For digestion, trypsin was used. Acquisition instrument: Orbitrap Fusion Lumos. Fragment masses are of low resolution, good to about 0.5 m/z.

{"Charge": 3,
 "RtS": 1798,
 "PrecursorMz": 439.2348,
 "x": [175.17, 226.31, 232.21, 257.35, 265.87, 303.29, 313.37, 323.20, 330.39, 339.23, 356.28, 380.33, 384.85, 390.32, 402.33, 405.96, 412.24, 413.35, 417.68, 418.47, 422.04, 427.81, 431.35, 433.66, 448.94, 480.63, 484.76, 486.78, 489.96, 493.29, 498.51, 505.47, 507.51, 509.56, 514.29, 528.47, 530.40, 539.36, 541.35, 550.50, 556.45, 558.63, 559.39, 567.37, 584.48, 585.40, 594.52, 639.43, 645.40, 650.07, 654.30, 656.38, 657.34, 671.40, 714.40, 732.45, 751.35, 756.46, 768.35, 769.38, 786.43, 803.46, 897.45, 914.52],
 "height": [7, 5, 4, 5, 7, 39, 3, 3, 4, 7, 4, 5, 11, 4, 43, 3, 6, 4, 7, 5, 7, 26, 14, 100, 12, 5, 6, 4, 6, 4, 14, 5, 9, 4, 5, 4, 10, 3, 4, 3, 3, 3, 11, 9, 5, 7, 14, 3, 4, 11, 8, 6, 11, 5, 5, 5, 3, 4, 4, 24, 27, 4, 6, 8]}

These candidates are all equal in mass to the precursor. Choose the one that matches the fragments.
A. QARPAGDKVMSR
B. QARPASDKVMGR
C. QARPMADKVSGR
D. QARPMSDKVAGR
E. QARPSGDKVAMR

D fits best.

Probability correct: 99%
What each peak is:
m/z 175.17: y1+
m/z 232.21: y2+
m/z 303.29: y3+
m/z 323.20: y6++
m/z 339.23: b3-NH3+
m/z 356.28: b3+
m/z 384.85: b7-H2O++
m/z 402.33: y4+
m/z 433.66: p-H2O+++
m/z 448.94: b8-H2O++
m/z 498.51: b9-H2O++
m/z 507.51: b9++
m/z 530.40: y5+
m/z 567.37: b5-NH3+
m/z 584.48: b5+
m/z 594.52: y11++
m/z 645.40: y6+
m/z 671.40: b6+
m/z 732.45: y7+
m/z 768.35: b7-H2O+
m/z 769.38: b7-NH3+
m/z 786.43: b7+
m/z 914.52: b8+